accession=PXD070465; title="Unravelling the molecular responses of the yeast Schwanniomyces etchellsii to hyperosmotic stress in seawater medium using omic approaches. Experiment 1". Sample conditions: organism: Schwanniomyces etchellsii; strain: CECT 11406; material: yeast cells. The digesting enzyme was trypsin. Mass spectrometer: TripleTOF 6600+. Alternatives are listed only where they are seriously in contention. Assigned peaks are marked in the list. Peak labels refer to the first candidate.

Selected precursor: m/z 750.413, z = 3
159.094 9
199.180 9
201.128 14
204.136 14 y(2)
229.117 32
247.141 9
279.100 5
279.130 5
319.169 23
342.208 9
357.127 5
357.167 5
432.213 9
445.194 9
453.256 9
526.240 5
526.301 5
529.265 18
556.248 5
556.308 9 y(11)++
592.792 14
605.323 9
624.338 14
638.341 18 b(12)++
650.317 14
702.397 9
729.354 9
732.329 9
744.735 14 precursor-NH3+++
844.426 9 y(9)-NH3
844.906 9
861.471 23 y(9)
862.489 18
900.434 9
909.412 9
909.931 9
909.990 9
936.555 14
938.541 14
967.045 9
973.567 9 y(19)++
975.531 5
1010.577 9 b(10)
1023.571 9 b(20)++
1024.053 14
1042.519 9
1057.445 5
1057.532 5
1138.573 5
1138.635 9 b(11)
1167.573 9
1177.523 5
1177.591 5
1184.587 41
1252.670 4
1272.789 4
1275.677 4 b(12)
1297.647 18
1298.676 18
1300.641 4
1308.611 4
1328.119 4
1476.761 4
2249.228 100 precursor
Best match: STDRLGLPIGQHISIGATIDGK (0.90)
Matched intensity: 30% | Bond coverage: 6 of 21 | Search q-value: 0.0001 | Order not fixed by the main ion series: S1-D3, R4-G10, S14-D20, G21-K22